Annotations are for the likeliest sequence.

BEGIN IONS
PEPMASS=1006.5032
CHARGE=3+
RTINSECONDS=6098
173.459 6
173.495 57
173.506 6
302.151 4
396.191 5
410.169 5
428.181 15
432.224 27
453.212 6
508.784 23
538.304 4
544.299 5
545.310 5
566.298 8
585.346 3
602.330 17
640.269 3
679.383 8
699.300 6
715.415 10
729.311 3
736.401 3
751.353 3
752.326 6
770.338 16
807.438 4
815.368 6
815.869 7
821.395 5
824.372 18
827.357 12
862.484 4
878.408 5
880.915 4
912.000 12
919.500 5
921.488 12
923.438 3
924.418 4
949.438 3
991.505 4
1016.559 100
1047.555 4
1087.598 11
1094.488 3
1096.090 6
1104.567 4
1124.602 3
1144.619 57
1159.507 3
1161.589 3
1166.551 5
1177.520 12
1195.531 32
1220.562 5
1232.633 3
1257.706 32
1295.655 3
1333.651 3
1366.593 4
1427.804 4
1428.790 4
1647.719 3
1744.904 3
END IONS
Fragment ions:
1016.559: y_10
1144.619: y_12
1195.531: b_14
1257.706: y_13
432.224: y_4
508.784: y_10^2
602.330: y_6
770.338: b_9
428.181: b_5
1177.520: b_14-H2O
827.357: b_10
912.000: y_19^2
1087.598: y_11
715.415: y_7
566.298: internal P[Oxidation]GPQGI
699.300: b_8
1096.090: y_23^2
752.326: b_9-H2O
453.212: internal P[Oxidation]GPQG
410.169: b_5-H2O
919.500: y_9
545.310: y_5
544.299: y_11^2
396.191: internal P[Oxidation]GPQ
1427.804: y_15
302.151: y_3-NH3
862.484: y_8
1047.555: y_22^2
924.418: b_11
1124.602: y_24^2
1094.488: b_13
585.346: internal PGFLGL
Shortlist:
- GPSGEP[Oxidation]GTAGPP[Oxidation]GTP[Oxidation]GPQGILGAPGFLGLP[Oxidation]GSR: 0.65
Precursor neutral mass: 3016.488 Da

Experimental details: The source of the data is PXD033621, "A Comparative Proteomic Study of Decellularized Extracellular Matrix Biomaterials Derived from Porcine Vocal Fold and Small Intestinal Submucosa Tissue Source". The sample material stems from Sus scrofa. Digest: trypsin. The mass spectrometer used for acquisition was Orbitrap Fusion.